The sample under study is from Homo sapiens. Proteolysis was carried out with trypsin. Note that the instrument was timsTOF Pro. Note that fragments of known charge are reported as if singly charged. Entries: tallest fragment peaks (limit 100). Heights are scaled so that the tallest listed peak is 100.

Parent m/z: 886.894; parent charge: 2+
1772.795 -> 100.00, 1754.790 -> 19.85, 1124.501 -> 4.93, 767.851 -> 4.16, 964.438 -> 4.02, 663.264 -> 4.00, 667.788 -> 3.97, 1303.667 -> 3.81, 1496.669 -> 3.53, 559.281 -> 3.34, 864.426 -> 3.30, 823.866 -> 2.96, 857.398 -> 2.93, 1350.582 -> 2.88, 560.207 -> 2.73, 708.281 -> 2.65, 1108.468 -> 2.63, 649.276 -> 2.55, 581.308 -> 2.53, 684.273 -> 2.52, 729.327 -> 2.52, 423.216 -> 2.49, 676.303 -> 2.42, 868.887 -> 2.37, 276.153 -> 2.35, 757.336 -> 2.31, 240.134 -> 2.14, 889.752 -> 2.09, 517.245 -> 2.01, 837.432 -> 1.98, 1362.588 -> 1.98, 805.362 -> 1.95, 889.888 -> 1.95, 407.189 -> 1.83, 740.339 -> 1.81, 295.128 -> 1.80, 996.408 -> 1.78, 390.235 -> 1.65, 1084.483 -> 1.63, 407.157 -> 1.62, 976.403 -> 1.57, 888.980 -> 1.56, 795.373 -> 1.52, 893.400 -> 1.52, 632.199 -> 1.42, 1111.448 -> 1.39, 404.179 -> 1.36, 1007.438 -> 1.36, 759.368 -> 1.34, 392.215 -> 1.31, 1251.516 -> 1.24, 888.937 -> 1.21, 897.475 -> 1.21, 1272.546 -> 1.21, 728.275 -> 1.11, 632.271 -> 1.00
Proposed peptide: EFEKDKDDDEVFEK (prob. 90%)
PTMs: none
Calculated mass: 1771.7788 Da
Share of listed intensity explained: 11%
Organism: Homo sapiens
Measured neutral mass: 1771.773 Da
Order not shown by the fragments: E1-F2, E3-D5, D9-E10, E13-K14
Assigned peaks: 276.153 [y2], 423.216 [y3], 649.276 [b5], 740.339 [y12-17^2], 759.368 [b6-18], 996.408 [y8], 1007.438 [b8], 1124.501 [y9], 1251.516 [b10], 1350.582 [b11], 1496.669 [y12]